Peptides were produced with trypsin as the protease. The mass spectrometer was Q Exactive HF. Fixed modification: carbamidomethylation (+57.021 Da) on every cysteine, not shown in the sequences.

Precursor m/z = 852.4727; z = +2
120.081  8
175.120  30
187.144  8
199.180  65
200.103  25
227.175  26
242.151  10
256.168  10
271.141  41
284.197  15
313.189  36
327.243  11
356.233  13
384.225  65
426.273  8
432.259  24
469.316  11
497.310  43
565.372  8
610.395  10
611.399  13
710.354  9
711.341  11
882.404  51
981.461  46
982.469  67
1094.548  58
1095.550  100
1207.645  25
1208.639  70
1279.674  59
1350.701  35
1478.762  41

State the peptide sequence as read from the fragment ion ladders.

The precursor m/z of 852.4727 at charge 2+ translates to a neutral mass of 1702.931 Da.

Start at 19.018 (water plus a proton) and follow the y series from the C-terminus:
y1 175.120: +156.102 = R
y3 432.259: +257.139 = a gap, perhaps E + K, or R + T
y5 710.354: +278.095 = a gap, perhaps D + Y, or F + M, or M + M(+15.99)
y7 882.404: +172.050 = a gap, perhaps D + G
y8 981.461: +99.057 = V
y9 1094.548: +113.087 = L/I
y10 1207.645: +113.097 = L/I
Last y ion to MH+: 496.29 = a gap, left open

The b series goes from the N-terminus, and its starting value is a proton (1.007):
b2 227.175: +226.168 = perhaps L/I + L/I
b3 284.197: +57.022 = G
b5 426.273: +142.076 = perhaps A + A
b6 497.310: +71.037 = A
b7 610.395: +113.085 = L/I

So far the sequence reads [226.168 Da]G[142.076 Da]ALLV[172.050 Da][278.095 Da][257.139 Da]R, with masses in place of the unread parts. L = Leu or Ile.

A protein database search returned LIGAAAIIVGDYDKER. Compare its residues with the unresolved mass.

226.168 = LI (calculated 226.168)
142.076 = AA (calculated 142.074)
172.050 = GD (calculated 172.048)
278.095 = YD (calculated 278.090)
257.139 = KE (calculated 257.138)
Its calculated mass is 1702.925 Da, and the precursor gives 1702.931.

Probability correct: 99%
Peaks accounted for: 199.180 = a2, 1094.548 = y9, 882.404 = y7, 981.461 = y8, 497.310 = b6, 271.141 = internal-GAAA, 313.189 = internal-IGAA, 175.120 = y1, 227.175 = b2, 200.103 = internal-GAA, 1207.645 = y10, 432.259 = y3, 284.197 = b3, 469.316 = a6, 610.395 = b7, 256.168 = internal-AAI, 242.151 = internal-IGA, 710.354 = y5, 426.273 = b5